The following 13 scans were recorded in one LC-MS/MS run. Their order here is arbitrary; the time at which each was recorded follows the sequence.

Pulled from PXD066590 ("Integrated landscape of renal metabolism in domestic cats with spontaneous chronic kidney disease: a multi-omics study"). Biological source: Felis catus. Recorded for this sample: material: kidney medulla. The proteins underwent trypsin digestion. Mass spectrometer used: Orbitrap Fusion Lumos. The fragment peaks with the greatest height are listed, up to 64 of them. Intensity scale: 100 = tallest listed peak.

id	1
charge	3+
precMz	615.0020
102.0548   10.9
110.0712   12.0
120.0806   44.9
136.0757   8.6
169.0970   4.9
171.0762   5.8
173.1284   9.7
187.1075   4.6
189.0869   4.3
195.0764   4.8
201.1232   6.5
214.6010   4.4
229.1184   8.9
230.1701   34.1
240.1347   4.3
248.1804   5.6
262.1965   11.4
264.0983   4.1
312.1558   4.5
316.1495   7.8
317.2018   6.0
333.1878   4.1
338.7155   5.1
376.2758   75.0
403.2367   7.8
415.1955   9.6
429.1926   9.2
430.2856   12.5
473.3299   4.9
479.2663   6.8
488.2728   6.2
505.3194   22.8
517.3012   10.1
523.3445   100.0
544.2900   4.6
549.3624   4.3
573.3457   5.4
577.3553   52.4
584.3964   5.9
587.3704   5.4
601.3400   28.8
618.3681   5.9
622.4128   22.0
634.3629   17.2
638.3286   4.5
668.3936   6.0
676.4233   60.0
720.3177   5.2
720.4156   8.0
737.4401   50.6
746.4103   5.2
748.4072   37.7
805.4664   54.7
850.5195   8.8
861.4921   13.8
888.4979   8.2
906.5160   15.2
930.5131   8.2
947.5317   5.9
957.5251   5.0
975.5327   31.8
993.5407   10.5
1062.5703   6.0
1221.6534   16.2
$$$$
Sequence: (tmt)-IEEFLSNFEEK(tmt) - 0.99
Labelled peaks: {"y1": 376.2758, "y2": 505.3194, "y3": 634.3629, "b3": 601.3400, "b4": 748.4072, "b5": 861.4921, "b7": 1062.5703, "b6-H2O": 930.5131, "a3": 573.3457, "a4": 720.4156, "Imm-E": 102.0548, "Imm-F": 120.0806, "whole tag": 230.1701}
Further peaks fit a co-eluting peptide: (tmt)-SLFVETSLDVFK(tmt)/3 at m/z 615.02, with b2 430.2856, y2 523.3445, b3 577.3553, y3 622.4128, b4 676.4233, y4 737.4401, b5 805.4664, y5 850.5195, b6 906.5160, b7 993.5407, b9 1221.6534
Retention time: 148.9 min

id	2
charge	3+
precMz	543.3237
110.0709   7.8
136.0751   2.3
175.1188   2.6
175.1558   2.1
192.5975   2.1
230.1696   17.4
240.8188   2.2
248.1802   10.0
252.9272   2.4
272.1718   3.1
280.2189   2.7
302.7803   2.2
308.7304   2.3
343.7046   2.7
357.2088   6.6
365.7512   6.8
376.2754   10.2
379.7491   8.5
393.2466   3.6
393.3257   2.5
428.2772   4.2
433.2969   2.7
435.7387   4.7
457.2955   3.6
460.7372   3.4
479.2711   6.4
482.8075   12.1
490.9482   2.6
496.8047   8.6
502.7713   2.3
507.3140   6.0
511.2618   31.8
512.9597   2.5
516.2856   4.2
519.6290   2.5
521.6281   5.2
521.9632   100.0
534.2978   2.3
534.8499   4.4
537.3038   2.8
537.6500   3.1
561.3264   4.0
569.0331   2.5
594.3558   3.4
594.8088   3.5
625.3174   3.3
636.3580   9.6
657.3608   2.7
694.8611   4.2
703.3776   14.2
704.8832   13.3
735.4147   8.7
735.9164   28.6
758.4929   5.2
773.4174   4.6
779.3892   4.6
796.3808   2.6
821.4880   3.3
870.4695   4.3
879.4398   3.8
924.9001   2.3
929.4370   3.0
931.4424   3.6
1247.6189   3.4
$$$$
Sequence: (tmt)-K(tmt)GNPHEMK(tmt) - 0.99
Labelled peaks: {"y1": 376.2754, "y2": 507.3140, "y3": 636.3580, "y4": 773.4174, "y5": 870.4695, "y5 2+": 435.7387, "b3": 758.4929, "b3 2+": 379.7491, "b4 2+": 428.2772, "b5 2+": 496.8047, "b6 2+": 561.3264, "p-NH3 3+": 537.6500, "Imm-H": 110.0709, "whole tag": 230.1696}
Retention time: 19.1 min

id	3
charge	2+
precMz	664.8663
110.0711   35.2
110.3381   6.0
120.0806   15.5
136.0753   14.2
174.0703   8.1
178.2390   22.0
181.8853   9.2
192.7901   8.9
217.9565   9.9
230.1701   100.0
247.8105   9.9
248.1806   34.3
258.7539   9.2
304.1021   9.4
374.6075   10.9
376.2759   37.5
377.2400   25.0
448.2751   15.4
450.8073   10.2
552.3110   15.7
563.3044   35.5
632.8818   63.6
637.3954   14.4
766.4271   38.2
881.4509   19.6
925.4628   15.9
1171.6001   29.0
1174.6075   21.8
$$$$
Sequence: (tmt)-VM(ox)SEFNK(tmt) - 0.90
Labelled peaks: {"y1": 376.2759, "y3": 637.3954, "y4": 766.4271, "b3": 563.3044, "a2": 448.2751, "Imm-F": 120.0806, "whole tag": 230.1701}
Retention time: 66.8 min

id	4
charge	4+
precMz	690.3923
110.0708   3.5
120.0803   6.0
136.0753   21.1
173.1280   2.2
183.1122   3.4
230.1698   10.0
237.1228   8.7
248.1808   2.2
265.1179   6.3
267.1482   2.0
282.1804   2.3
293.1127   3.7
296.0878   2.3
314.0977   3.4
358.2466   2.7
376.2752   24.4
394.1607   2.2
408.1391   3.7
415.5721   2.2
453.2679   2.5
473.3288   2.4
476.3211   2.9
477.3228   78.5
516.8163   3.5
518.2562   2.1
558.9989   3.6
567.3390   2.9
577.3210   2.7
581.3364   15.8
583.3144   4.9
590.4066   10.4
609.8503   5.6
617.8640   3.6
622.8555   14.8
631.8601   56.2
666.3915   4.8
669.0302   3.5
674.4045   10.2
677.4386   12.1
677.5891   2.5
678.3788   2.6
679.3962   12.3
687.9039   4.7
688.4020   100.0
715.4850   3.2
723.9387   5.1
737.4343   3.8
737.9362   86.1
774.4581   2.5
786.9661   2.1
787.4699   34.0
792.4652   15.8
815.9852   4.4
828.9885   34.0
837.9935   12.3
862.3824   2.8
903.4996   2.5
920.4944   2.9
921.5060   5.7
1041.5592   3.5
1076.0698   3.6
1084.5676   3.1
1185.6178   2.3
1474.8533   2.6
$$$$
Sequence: (tmt)-K(tmt)QPGYETLVVTYEDSITK(tmt) - 0.99
Labelled peaks: {"y1": 376.2752, "y2": 477.3228, "y3": 590.4066, "y4": 677.4386, "y5": 792.4652, "y6": 921.5060, "y7": 1084.5676, "y8": 1185.6178, "b2": 715.4850, "b2 2+": 358.2466, "b5 2+": 516.8163, "b6 2+": 581.3364, "b7 2+": 631.8601, "b8 2+": 688.4020, "b9": 1474.8533, "b9 2+": 737.9362, "b10 2+": 787.4699, "b11 2+": 837.9935, "b14 2+": 1041.5592, "y5-H2O": 774.4581, "y6-H2O": 903.4996, "b7-H2O 2+": 622.8555, "b8-H2O 2+": 679.3962, "b11-H2O 2+": 828.9885, "b15-H2O 2+": 1076.0698, "int(TY-CO)": 237.1228, "int(TY)": 265.1179, "int(YE)": 293.1127, "int(YET)": 394.1607, "int(YED)": 408.1391, "Imm-Y": 136.0753, "whole tag": 230.1698}
Retention time: 122.3 min

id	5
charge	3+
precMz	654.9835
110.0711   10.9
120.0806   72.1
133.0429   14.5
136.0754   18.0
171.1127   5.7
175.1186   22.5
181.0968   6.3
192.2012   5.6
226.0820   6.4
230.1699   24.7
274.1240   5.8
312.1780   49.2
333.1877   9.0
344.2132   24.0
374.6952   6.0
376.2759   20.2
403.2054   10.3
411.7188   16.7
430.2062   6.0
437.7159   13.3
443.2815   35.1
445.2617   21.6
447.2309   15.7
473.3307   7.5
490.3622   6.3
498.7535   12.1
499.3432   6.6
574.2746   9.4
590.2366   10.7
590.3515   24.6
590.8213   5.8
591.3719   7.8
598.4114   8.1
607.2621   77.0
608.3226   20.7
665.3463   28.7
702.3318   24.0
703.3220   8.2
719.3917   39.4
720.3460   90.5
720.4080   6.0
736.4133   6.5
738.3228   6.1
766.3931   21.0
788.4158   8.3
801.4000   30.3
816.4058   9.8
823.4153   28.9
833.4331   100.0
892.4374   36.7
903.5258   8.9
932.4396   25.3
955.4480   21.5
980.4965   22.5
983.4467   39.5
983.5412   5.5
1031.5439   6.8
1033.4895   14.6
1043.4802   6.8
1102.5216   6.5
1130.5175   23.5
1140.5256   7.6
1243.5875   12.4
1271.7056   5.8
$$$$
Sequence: (tmt)-NTYGTGC(cam)FLLC(cam)NTGR - 0.99
Labelled peaks: {"y1": 175.1186, "y3": 333.1877, "y4": 447.2309, "y5": 607.2621, "y6": 720.3460, "y7": 833.4331, "y8": 980.4965, "y9": 1140.5256, "b1": 344.2132, "b2": 445.2617, "b3": 608.3226, "b4": 665.3463, "b5": 766.3931, "b6": 823.4153, "b7": 983.4467, "b8": 1130.5175, "b9": 1243.5875, "y4-NH3": 430.2062, "y5-NH3": 590.2366, "y6-H2O": 702.3318, "y6-NH3": 703.3220, "y7-NH3": 816.4058, "a7": 955.4480, "a8": 1102.5216, "int(LC(cam))": 274.1240, "Imm-F": 120.0806, "Imm-C(cam)": 133.0429, "Imm-Y": 136.0754, "whole tag": 230.1699}
Retention time: 89.8 min

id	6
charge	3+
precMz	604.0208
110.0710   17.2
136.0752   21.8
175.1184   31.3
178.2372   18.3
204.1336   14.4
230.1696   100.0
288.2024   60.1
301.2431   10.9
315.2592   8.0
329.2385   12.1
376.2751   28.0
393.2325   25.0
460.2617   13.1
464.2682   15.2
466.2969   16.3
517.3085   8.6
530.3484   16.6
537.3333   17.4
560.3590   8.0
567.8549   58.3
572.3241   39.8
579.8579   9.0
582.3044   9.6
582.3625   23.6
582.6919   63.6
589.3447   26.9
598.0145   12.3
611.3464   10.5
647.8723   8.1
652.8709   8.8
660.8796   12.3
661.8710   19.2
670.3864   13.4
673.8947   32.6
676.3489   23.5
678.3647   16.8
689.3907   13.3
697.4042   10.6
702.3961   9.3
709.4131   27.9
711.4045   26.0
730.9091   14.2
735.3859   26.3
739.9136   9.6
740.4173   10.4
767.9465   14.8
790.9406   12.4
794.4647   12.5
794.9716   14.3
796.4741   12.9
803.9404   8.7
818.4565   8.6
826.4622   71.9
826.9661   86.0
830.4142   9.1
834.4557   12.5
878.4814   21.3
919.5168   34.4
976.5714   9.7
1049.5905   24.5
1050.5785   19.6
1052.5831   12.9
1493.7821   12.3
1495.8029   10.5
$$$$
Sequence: (tmt)-YAPDK(tmt)TSTVLTR - 0.99
Labelled peaks: {"y1": 175.1184, "y8 2+": 567.8549, "y10 2+": 673.8947, "y11 2+": 709.4131, "b1": 393.2325, "b2": 464.2682, "b4": 676.3489, "b5 2+": 517.3085, "b7 2+": 611.3464, "b8 2+": 661.8710, "b9 2+": 711.4045, "b10 2+": 767.9465, "b8-H2O 2+": 652.8709, "b9-H2O 2+": 702.3961, "p-H2O 3+": 598.0145, "Imm-Y": 136.0752, "whole tag": 230.1696}
Retention time: 35.4 min

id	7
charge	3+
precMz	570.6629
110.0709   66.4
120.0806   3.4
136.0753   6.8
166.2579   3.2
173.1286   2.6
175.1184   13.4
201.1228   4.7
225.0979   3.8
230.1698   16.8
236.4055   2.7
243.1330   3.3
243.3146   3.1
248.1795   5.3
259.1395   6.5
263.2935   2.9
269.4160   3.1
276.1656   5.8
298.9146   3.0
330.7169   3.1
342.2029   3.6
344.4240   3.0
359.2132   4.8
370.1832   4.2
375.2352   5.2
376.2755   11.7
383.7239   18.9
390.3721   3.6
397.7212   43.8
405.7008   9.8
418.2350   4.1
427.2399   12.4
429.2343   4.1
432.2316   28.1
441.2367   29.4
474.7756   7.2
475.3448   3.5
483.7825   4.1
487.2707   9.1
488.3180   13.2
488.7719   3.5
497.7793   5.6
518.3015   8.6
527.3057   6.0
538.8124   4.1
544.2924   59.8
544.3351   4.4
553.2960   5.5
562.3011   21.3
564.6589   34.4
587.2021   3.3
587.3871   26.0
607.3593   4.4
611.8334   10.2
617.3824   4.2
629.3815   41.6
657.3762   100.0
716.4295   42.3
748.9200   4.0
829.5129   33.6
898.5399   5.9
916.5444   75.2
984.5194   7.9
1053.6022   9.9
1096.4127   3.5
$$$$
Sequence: (tmt)-EQGIHSLEVLVTR - 0.99
Labelled peaks: {"y1": 175.1184, "y2": 276.1656, "y3": 375.2352, "y4": 488.3180, "y5": 587.3871, "y6": 716.4295, "y7": 829.5129, "y8": 916.5444, "y9": 1053.6022, "y9 2+": 527.3057, "b1": 359.2132, "b2": 487.2707, "b3": 544.2924, "b4": 657.3762, "b5 2+": 397.7212, "b6 2+": 441.2367, "b7 2+": 497.7793, "b8 2+": 562.3011, "b9 2+": 611.8334, "y2-NH3": 259.1395, "y8-H2O": 898.5399, "y9-H2O 2+": 518.3015, "b6-H2O 2+": 432.2316, "b7-H2O 2+": 488.7719, "b8-H2O 2+": 553.2960, "a4": 629.3815, "p-H2O 3+": 564.6589, "int(SL-CO)": 173.1286, "int(SL)": 201.1228, "int(HS)": 225.0979, "int(LE)": 243.1330, "int(LEV)": 342.2029, "int(SLEV)": 429.2343, "Imm-H": 110.0709, "whole tag": 230.1698}
Retention time: 86.0 min

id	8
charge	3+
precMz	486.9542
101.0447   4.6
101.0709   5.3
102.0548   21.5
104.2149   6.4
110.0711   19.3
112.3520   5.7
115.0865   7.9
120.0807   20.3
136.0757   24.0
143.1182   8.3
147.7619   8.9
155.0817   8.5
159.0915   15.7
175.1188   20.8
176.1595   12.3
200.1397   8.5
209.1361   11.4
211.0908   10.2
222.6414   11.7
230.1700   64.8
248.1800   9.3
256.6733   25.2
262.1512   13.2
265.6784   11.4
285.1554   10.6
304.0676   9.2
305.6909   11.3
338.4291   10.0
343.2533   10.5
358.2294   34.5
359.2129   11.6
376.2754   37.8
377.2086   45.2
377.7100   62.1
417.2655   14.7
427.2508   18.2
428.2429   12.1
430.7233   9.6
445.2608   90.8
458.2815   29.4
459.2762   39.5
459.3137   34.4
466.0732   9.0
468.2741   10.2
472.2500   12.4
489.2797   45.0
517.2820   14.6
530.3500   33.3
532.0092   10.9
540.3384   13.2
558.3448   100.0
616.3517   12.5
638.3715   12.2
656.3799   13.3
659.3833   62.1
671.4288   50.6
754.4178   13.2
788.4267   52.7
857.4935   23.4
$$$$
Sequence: (tmt)-QSILEGLNLSR - 0.99
Labelled peaks: {"y1": 175.1188, "y2": 262.1512, "y4": 489.2797, "y6": 659.3833, "y7": 788.4267, "b1": 358.2294, "b2": 445.2608, "b3": 558.3448, "b4": 671.4288, "b6": 857.4935, "y4-NH3": 472.2500, "b2-H2O": 427.2508, "b3-H2O": 540.3384, "a2": 417.2655, "a3": 530.3500, "int(GLN)": 285.1554, "Imm-Q": 101.0709, "Imm-E": 102.0548, "whole tag": 230.1700}
Retention time: 113.8 min

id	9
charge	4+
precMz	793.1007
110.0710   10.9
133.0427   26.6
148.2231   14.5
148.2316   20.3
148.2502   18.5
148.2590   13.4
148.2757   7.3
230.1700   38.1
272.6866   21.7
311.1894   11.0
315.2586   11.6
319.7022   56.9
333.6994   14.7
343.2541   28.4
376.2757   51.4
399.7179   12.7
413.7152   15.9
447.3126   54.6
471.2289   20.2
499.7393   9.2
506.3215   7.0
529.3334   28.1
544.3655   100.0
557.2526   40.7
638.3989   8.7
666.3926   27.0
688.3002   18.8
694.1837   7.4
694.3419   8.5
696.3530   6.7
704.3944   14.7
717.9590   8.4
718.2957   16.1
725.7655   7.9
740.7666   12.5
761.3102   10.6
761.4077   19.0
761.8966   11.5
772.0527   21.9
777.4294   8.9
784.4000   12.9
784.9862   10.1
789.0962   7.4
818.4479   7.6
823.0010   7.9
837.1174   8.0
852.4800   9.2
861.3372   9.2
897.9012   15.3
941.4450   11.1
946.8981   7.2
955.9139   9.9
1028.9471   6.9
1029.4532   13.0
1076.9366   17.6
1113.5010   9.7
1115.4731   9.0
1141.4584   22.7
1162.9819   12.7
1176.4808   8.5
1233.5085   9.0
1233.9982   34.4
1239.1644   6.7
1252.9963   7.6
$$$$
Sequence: (tmt)-LWHC(cam)DGDFDC(cam)EDRTDEANC(cam)PAK(tmt) - 0.99
Labelled peaks: {"y1": 376.2757, "y2": 447.3126, "y3": 544.3655, "y3 2+": 272.6866, "y4": 704.3944, "y13 2+": 897.9012, "y15 2+": 1028.9471, "b1": 343.2541, "b2": 529.3334, "b3": 666.3926, "b3 2+": 333.6994, "b4 2+": 413.7152, "b5": 941.4450, "b5 2+": 471.2289, "b6 2+": 499.7393, "b7": 1113.5010, "b7 2+": 557.2526, "b9 2+": 688.3002, "b15 3+": 717.9590, "b17 2+": 1176.4808, "b18 2+": 1233.5085, "y14-NH3 2+": 946.8981, "a1": 315.2586, "a3": 638.3989, "Imm-H": 110.0710, "Imm-C(cam)": 133.0427, "whole tag": 230.1700, "b15 3+ iso1": 718.2957, "y15 2+ iso1": 1029.4532}
Retention time: 59.1 min

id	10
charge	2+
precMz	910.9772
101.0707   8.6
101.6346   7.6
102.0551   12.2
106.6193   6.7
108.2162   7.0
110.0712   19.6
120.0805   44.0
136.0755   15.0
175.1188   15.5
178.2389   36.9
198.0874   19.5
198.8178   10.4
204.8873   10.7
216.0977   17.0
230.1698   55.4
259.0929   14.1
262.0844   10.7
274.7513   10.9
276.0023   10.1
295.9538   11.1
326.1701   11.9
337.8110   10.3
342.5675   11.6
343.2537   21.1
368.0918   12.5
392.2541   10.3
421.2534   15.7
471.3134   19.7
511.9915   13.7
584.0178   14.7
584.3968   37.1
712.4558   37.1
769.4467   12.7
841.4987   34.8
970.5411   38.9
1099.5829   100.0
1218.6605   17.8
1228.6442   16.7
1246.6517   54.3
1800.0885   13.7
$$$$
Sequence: (tmt)-LQLQEEEFLNTVE - 0.99
Labelled peaks: {"b1": 343.2537, "b2": 471.3134, "b3": 584.3968, "b4": 712.4558, "b5": 841.4987, "b6": 970.5411, "b7": 1099.5829, "b8": 1246.6517, "b8-H2O": 1228.6442, "a8": 1218.6605, "int(NT-H2O)": 198.0874, "int(NT)": 216.0977, "int(EE)": 259.0929, "Imm-Q": 101.0707, "Imm-E": 102.0551, "Imm-F": 120.0805, "whole tag": 230.1698}
Retention time: 150.1 min

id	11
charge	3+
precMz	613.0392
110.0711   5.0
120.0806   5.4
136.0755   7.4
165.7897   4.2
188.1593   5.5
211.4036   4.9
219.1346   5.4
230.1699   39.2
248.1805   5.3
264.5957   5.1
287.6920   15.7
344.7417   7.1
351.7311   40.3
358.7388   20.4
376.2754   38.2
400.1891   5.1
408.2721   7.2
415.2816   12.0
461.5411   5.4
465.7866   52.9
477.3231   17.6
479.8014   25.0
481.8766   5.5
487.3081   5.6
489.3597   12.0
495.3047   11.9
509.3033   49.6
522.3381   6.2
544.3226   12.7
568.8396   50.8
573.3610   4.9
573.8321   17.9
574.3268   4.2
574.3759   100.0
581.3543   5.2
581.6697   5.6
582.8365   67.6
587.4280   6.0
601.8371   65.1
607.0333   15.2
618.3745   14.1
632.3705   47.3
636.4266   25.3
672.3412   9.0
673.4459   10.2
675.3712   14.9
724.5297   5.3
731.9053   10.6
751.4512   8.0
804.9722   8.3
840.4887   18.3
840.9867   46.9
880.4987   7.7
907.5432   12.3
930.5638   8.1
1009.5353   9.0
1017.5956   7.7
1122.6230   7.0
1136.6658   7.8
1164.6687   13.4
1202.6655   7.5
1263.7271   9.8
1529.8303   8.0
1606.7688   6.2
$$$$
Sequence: (tmt)-K(tmt)DIDSFVPTK(tmt) - 0.99
Labelled peaks: {"y1": 376.2754, "y2": 477.3231, "y3": 574.3759, "y3 2+": 287.6920, "y4": 673.4459, "y6": 907.5432, "b1": 587.4280, "b2 2+": 351.7311, "b3 2+": 408.2721, "b4": 930.5638, "b4 2+": 465.7866, "b5": 1017.5956, "b5 2+": 509.3033, "b6": 1164.6687, "b6 2+": 582.8365, "b7": 1263.7271, "b7 2+": 632.3705, "b6-H2O 2+": 573.8321, "b6-NH3 2+": 574.3268, "a6": 1136.6658, "p-H2O 3+": 607.0333, "Imm-F": 120.0806, "whole tag": 230.1699}
Retention time: 80.1 min

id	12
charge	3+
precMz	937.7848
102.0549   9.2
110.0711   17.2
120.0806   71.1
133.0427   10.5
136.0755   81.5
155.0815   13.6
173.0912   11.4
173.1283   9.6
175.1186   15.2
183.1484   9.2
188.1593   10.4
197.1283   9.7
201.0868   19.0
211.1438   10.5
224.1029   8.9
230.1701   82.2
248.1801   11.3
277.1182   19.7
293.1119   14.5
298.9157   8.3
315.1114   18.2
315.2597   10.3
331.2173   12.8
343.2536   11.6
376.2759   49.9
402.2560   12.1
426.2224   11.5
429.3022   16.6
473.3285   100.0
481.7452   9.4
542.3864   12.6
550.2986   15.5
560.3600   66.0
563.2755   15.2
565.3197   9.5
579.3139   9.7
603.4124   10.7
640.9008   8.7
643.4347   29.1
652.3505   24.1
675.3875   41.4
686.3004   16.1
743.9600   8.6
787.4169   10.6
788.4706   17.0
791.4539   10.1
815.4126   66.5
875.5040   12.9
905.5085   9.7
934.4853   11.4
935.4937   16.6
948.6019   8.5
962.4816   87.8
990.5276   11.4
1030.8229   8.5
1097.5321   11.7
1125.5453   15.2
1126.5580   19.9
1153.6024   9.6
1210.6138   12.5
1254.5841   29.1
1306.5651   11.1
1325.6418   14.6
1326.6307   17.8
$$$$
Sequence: (tmt)-TAYSYFYEAFEGYDSIDSPK(tmt) - 0.99
Labelled peaks: {"y1": 376.2759, "y2": 473.3285, "y3": 560.3600, "y4": 675.3875, "y5": 788.4706, "y6": 875.5040, "y7": 990.5276, "y8": 1153.6024, "y9": 1210.6138, "b1": 331.2173, "b2": 402.2560, "b3": 565.3197, "b4": 652.3505, "b5": 815.4126, "b6": 962.4816, "b7": 1125.5453, "b8": 1254.5841, "a5": 787.4169, "a6": 934.4853, "int(EA-CO)": 173.0912, "int(EA)": 201.0868, "int(FE)": 277.1182, "int(YE)": 293.1119, "Imm-E": 102.0549, "Imm-F": 120.0806, "Imm-Y": 136.0755, "whole tag": 230.1701, "b7 iso1": 1126.5580}
Retention time: 152.0 min

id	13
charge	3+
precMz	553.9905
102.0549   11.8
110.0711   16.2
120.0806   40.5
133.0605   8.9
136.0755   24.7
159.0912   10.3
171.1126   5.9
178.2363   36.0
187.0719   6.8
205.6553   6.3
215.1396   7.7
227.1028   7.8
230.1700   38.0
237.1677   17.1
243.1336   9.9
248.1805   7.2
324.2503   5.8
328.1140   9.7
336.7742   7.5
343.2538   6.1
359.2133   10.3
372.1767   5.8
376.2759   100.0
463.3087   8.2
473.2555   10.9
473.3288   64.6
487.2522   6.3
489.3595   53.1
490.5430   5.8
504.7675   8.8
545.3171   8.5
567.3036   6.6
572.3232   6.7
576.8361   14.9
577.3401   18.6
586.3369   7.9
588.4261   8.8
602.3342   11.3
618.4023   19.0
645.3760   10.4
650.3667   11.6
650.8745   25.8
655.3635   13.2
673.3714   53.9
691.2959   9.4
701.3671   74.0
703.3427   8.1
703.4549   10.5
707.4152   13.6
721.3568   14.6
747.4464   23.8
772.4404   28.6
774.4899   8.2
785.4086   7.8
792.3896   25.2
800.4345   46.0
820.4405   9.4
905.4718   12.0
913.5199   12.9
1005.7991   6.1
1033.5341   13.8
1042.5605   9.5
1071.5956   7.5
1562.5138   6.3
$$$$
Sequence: (tmt)-ENIDVLEELK(tmt) - 0.99
Labelled peaks: {"y1": 376.2759, "y2": 489.3595, "y3": 618.4023, "y4": 747.4464, "b1": 359.2133, "b2": 473.2555, "b3": 586.3369, "b4": 701.3671, "b5": 800.4345, "b6": 913.5199, "b7": 1042.5605, "a4": 673.3714, "a5": 772.4404, "int(LEE)": 372.1767, "Imm-E": 102.0549, "whole tag": 230.1700}
Retention time: 128.2 min